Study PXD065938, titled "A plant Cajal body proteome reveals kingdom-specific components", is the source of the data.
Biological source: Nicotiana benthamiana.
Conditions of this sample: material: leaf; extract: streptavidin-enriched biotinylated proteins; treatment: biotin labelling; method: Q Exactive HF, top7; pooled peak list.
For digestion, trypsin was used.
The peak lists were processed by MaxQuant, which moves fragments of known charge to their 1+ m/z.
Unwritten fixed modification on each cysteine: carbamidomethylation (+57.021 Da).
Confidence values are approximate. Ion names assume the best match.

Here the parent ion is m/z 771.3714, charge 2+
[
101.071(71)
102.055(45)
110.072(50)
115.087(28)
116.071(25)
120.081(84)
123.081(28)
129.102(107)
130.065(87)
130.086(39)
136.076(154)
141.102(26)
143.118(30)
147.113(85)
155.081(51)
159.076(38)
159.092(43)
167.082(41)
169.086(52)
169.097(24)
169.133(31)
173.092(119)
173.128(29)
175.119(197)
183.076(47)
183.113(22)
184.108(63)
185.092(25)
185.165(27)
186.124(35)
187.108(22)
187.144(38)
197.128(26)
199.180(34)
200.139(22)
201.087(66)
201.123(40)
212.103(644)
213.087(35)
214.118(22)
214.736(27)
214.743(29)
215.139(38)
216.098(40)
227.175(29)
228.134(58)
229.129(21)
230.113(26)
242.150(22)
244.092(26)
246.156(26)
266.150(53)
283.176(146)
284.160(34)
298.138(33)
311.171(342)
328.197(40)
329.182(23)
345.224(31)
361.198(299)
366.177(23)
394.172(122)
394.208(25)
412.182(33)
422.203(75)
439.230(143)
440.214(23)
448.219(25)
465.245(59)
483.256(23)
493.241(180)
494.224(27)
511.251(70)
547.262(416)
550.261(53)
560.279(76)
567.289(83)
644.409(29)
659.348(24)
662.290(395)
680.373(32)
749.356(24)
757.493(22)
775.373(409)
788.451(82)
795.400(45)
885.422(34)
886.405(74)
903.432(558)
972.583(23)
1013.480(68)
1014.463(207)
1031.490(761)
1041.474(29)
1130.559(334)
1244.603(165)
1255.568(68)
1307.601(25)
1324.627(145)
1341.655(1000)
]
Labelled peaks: 1341.655 is y11, 1031.490 is y8, 212.103 is int(PN), 903.432 is y7, 547.262 is y4, 775.373 is y6, 662.290 is y5, 311.171 is int(PNV), 1130.559 is y9, 361.198 is y2, 1014.463 is y8-NH3, 175.119 is y1, 493.241 is b5-H2O, 1244.603 is y10, 1324.627 is y11-NH3, 439.230 is int(PNVQ), 394.172 is b4-H2O, 173.092 is a2, 567.289 is int(PNVQQ), 886.405 is y7-NH3, 101.071 is Imm-Q, 511.251 is b5, 1013.480 is y8-H2O, 201.087 is b2, 184.108 is int(PN-CO), 228.134 is int(VQ), 183.076 is b2-H2O, 102.055 is a1, 159.092 is Imm-W, 186.124 is int(NV-CO), 885.422 is y7-H2O, 298.138 is b3, 412.182 is b4, 680.373 is int(PNVQQI), 494.224 is b5-NH3, 141.102 is int(AP-CO), 749.356 is b7-H2O, 169.097 is int(AP), 483.256 is a5, 214.118 is int(NV), 200.139 is int(VQ-CO), 242.150 is int(QI)
Possible sequences:
- EAPNVQQIDGEWR (0.99)
Molecular formula: C66H100N20O23 | Calculated monoisotopic mass: 1540.7270 Da | Precursor mass error: +0.8 ppm | Matched intensity: 75% | Bond coverage: 10 of 12 | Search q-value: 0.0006 | Neutral mass: 1540.728 Da